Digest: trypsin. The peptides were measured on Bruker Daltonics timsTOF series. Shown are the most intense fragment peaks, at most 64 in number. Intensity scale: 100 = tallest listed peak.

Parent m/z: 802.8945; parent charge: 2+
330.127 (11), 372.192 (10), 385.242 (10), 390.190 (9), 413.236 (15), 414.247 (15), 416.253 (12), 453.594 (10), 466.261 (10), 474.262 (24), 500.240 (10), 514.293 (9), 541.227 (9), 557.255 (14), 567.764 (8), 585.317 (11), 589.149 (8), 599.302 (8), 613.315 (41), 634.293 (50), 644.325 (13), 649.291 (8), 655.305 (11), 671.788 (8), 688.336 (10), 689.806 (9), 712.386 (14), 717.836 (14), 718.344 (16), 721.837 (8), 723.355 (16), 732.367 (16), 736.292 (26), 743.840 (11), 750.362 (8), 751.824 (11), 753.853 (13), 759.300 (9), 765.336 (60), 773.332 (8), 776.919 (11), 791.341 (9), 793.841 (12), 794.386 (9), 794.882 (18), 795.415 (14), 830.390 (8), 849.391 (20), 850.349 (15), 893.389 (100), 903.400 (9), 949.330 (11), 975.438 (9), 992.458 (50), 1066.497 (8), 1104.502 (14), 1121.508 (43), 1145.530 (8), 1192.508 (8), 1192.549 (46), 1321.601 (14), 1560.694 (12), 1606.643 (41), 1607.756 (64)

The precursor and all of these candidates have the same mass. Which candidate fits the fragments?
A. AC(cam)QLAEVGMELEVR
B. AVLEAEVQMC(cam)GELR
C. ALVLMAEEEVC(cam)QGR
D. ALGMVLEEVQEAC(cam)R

B = AVLEAEVQMC(cam)GELR. Count of matched b and y ions: 0 for A, 12 for B, 1 for C and 0 for D.

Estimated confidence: almost certain, 99%
Fragment annotation: int(EAE) 330.127; a4 385.242; b4 413.236; b5-18 466.261; y4 474.262; a6 585.317; b6 613.315; y5 634.293; b7 712.386; y12^2 717.836; y12^2 iso1 718.344; y6 765.336; parent-17^2 794.386; y7 893.389; y8-17 975.438; y8 992.458; y9 1121.508; y10 1192.549; y11 1321.601